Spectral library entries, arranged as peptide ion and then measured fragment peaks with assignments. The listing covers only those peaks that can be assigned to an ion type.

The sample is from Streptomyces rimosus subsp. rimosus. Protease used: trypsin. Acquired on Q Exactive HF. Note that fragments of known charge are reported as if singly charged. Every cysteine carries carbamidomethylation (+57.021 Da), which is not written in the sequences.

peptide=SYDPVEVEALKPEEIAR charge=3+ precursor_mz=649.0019
1579.8735: 532 (y14)
1482.8180: 137 (y13)
1383.7515: 427 (y12)
1254.7103: 306 (y11)
1155.6410: 378 (y10)
1026.5977: 271 (y9)
955.5593: 178 (y8)
847.9561: 82 (y15^2+)
842.4742: 336 (y7)
714.3798: 749 (y6)
625.3209: 88 (int. PVEVEA)
540.2700: 61 (int. PEEIA)
441.1987: 134 (int. DPVE)
425.2411: 75 (int. PVEV)
366.1310: 119 (b3)
326.1718: 179 (int. PVE)
312.1570: 95 (int. DPV)
300.1560: 65 (int. VEA)
279.0984: 86 (int. YD)
251.1035: 202 (b2)
223.1084: 1000 (a2)
213.0876: 82 (int. DP)
197.1291: 105 (int. PV)
175.1196: 107 (y1)
169.1341: 156 (int. PV-28)
136.0762: 186 (imm(Y))
Conf.: confident

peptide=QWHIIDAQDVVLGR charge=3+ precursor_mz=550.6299
1107.5262: 93 (b9)
793.4026: 117 (b6)
776.3767: 245 (b6-17)
775.3988: 138 (b6-18)
769.4220: 84 (y7-17)
658.3906: 646 (y6)
565.2936: 121 (b4)
548.2695: 209 (b4-17)
543.3641: 306 (y5)
452.2043: 261 (b3)
444.2947: 703 (y4)
434.1983: 97 (b3-18)
397.2061: 82 (b6^2+)
345.2253: 461 (y3)
251.1508: 91 (int. HI)
244.0929: 93 (int. QD)
232.1414: 210 (y2)
187.0718: 167 (int. DA)
175.1197: 1000 (y1)
159.0760: 109 (int. DA-28)
158.0929: 208 (y1-17)
Conf.: confident

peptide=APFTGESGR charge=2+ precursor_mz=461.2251
850.4077: 168 (y8)
832.3970: 168 (y8-18)
753.3545: 443 (y7)
606.2855: 546 (y6)
505.2374: 252 (y5)
245.1289: 108 (int. PF)
232.1408: 65 (y2)
217.1338: 216 (int. PF-28)
175.1194: 215 (y1)
169.0976: 301 (b2)
158.0928: 65 (y1-17)
141.1025: 328 (a2)
120.0813: 224 (imm(F))
112.0874: 53 (imm(R-17))
84.0452: 65 (imm(E-18))
74.0609: 128 (imm(T))
70.0660: 1000 (imm(P))
Conf.: confident

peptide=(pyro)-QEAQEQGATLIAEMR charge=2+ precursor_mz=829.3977
1218.6176: 320 (y11)
1089.5760: 466 (y10)
961.5164: 1000 (y9)
833.4559: 379 (y7)
732.4116: 195 (y6)
619.3258: 290 (y5)
569.2209: 216 (b5)
506.2409: 480 (y4)
440.1791: 232 (b4)
329.1469: 307 (int. EAQ)
312.1198: 318 (b3)
306.1608: 246 (y2)
175.1196: 268 (y1)
Conf.: confident

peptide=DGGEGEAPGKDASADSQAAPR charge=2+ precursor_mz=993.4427
1870.8519: 182 (y20)
1570.7629: 23 (y16)
1441.7020: 232 (y15)
1370.6691: 1000 (y14)
1357.5488: 30 (b15)
1273.5973: 49 (y13)
1216.6042: 20 (y12)
1088.4990: 134 (y11)
984.4405: 115 (p-18^2+)
973.4779: 94 (y10)
902.4437: 37 (y9)
814.3848: 61 (y17^2+)
744.3541: 17 (y7)
629.3358: 186 (y6)
616.2185: 28 (b7)
598.2151: 32 (b7-18)
545.1838: 29 (b6)
359.1187: 51 (b4)
343.2067: 19 (y3)
283.1756: 66 (int. PGK)
272.1709: 62 (y2)
258.1082: 45 (int. GEA)
255.1449: 38 (y2-17)
244.0916: 33 (int. GGE)
187.0707: 15 (int. GE)
175.1182: 46 (y1)
Conf.: confident